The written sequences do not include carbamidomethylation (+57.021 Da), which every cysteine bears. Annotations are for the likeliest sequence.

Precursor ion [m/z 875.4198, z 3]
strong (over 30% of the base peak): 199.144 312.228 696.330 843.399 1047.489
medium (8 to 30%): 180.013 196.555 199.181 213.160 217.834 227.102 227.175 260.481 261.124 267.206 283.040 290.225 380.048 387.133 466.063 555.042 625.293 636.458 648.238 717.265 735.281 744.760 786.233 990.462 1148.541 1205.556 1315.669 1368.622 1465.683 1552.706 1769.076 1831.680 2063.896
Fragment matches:
y5 625.29
y6 +A 696.33
y7 +F 843.40
y8 +F 990.46
y9 +G 1047.49
y10 +T 1148.54
y11 +G 1205.56
y12 +Y 1368.62
y13 +P 1465.68
y14 +S 1552.71
b2 +VV 199.14
b3 +L 312.23
y4-NH3++ 261.12
internal LL-CO 199.18
internal VL 213.16
internal PE 227.10
internal LL 227.18
internal PEC 387.13
internal PECFNS 735.28
Candidates: {"VVLLPECFNSPYGTGFFASYAER": "99%"}
Mods: only the fixed ones
Calculated mass: 2623.2417 Da
Error: -1.6 ppm
Share of listed intensity explained: 73%
Cleavages seen: 12 of 22
Protein: omega-amidase (NIT2, A0A671VY50)
Organism: Sparus aurata
Observed mass: 2623.238 Da
Residues whose order the peaks leave open: L4-N9, S19-R23

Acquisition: Sampled organism(s): Sparus aurata. Digested with trypsin. Recorded on Q Exactive.